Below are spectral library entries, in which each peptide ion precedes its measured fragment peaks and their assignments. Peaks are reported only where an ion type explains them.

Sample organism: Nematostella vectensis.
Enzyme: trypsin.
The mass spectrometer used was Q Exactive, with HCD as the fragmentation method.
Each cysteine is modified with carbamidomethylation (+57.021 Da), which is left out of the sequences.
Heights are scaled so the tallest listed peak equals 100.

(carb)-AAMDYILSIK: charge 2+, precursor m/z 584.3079
84.081	31% (K-NH3 immonium)
86.097	100% (L/I immonium)
87.056	22% (a1+)
104.053	78% (M immonium)
115.050	84% (b1+)
129.103	63% (y1-H2O+)
130.086	29% (y1-NH3+)
136.076	21% (Y immonium)
147.113	58% (y1+)
186.088	53% (b2+)
227.175	5% (internal IL)
247.074	8% (internal MD)
318.111	9% (internal AMD)
347.230	36% (y3+)
432.157	6% (b4+)
460.313	11% (y4+)
573.399	11% (y5+)
736.463	11% (y6+)
851.492	38% (y7+)
982.538	9% (y8+)
Confidence in the match: probable, 85%

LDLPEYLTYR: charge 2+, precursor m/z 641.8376
102.055	15% (E immonium)
136.076	34% (Y immonium)
175.119	24% (y1+)
187.144	9% (internal LT-CO)
197.129	9% (internal LT-H2O)
199.107	23% (internal PE-CO)
201.123	31% (a2+)
215.139	8% (internal LT)
227.102	33% (internal PE)
229.118	55% (b2+)
390.166	10% (internal PEY)
439.228	13% (y3+)
471.240	55% (y7++)
527.782	6% (y8++)
552.315	18% (y4+)
715.378	48% (y5+)
844.418	26% (y6+)
941.471	100% (y7+)
1054.559	7% (y8+)
1169.579	7% (y9+)
Confidence in the match: confident, 99%

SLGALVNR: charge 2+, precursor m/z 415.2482
60.045	3% (a1+)
72.081	7% (V immonium)
86.097	31% (L/I immonium)
87.056	5% (N immonium)
112.087	1% (R-NH3 immonium)
171.112	2% (internal LG)
173.129	100% (a2+)
175.119	6% (y1+)
185.165	5% (internal LV-CO)
201.123	17% (b2+)
213.159	4% (internal LV)
242.150	5% (internal LGA)
258.144	7% (b3+)
272.135	3% (y2-NH3+)
289.162	2% (y2+)
301.185	1% (a4+)
311.170	1% (b4-H2O+)
329.182	1% (b4+)
388.230	7% (y3+)
501.314	9% (y4+)
572.351	3% (y5+)
612.349	1% (y6-NH3+)
629.373	41% (y6+)
Confidence in the match: confident, 99%

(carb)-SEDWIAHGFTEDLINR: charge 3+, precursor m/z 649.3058
159.092	100% (W immonium)
175.119	59% (y1+)
185.129	16% (internal IA)
209.103	45% (internal AH)
217.082	65% (internal ED-CO)
242.077	19% (b2-H2O+)
245.076	18% (internal ED)
274.119	20% (internal DW-CO)
289.162	46% (y2+)
302.115	36% (internal DW)
322.186	25% (internal IAH)
341.219	17% (internal LIN)
375.114	23% (b3+)
402.246	69% (y3+)
515.330	68% (y4+)
601.301	96% (y10++)
630.357	79% (y5+)
636.822	45% (y11++)
684.354	25% (y12-H2O++)
693.359	38% (y12++)
759.402	50% (y6+)
786.400	40% (y13++)
843.914	63% (y14++)
860.442	65% (y7+)
908.432	23% (y15++)
1007.513	22% (y8+)
1064.537	99% (y9+)
1201.592	25% (y10+)
1272.623	29% (y11+)
Confidence in the match: probable, 85%